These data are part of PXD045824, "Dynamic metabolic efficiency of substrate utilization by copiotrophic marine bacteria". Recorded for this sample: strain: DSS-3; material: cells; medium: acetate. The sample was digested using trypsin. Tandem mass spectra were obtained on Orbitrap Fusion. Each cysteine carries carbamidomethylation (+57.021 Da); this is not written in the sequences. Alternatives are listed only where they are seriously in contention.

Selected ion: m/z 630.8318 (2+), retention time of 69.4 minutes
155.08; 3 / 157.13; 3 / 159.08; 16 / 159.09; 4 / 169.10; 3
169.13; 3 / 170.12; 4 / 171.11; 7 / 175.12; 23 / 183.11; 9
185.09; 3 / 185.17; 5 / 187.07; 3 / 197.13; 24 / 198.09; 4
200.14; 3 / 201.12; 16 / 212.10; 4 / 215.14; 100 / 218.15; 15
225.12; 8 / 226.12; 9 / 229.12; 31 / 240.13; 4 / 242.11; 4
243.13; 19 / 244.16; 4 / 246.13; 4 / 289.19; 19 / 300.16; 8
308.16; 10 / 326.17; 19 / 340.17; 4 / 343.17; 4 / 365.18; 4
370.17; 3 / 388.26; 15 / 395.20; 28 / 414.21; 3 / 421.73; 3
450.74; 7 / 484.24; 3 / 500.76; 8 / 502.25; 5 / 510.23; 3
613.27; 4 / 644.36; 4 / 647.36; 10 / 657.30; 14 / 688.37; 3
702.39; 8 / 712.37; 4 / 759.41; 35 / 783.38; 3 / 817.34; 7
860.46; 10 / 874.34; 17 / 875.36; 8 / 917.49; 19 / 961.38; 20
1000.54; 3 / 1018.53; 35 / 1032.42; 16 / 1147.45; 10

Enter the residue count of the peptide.
13 residues.

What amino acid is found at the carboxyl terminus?
Lysine, i.e. K.

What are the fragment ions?
159.08 [internal-TG], 159.09 [imm. W], 171.11 [internal-VA], 200.14 [y2-H2O], 201.12 [y2-NH3], 215.14 [a2], 218.15 [y2], 225.12 [b2-H2O], 243.13 [b2], 289.19 [y3], 326.17 [b3-H2O], 388.26 [y4], 421.73 [y9-H2O²⁺], 450.74 [y10-NH3²⁺], 484.24 [b5-H2O], 500.76 [y11-H2O²⁺], 502.25 [b5], 702.39 [y7], 759.41 [y8], 860.46 [y9], 917.49 [y10], 1000.54 [y11-H2O], 1018.53 [y11]

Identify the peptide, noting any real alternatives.
* EITGTGAGWVAAK (prob. 0.99)

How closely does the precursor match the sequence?
The error is -1.5 ppm, given a calculated m/z of 630.8328.

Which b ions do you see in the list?
b2 and b5.

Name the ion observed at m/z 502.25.
What appears at m/z 502.25 is b5, namely the first 5 residues (EITGT), charge 1+.

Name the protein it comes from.
Molybdopterin synthase catalytic subunit (SPO3633, Q5LMD1, Ruegeria pomeroyi), residues 125 to 137.